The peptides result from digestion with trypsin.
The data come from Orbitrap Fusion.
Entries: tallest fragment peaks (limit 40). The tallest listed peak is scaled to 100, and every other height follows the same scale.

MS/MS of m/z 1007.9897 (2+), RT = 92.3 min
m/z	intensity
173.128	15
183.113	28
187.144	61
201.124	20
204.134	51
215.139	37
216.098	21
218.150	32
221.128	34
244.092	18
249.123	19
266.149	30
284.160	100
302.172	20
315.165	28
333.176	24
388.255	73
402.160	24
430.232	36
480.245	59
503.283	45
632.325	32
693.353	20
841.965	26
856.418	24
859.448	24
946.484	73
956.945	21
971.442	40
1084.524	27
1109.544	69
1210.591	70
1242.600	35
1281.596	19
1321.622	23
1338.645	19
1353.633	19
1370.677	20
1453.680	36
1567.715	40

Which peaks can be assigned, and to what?
187.144 a2 | 204.134 y2 | 215.139 b2 | 216.098 int(SQ) | 284.160 b3-H2O | 302.172 b3 | 315.165 y3-H2O | 333.176 y3 | 430.232 b5 | 480.245 y4 | 693.353 y6 | 856.418 y7 | 971.442 y8 | 1084.524 y9 | 1242.600 y11 | 1353.633 y12-NH3 | 1370.677 y12 | 1567.715 y14-H2O

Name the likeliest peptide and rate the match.
TISAGSQQSAIDYNVFEGK
How sure: confident, 99%
Another precursor seems to contribute: VTTFNDQTYSNLEDGLAK (2+, m/z 1008.48): 201.124 b2 | 218.150 y2 | 388.255 y4 | 503.283 y5 | 632.325 y6 | 859.448 y8 | 946.484 y9 | 1109.544 y10 | 1210.591 y11 | 1338.645 y12 | 1453.680 y13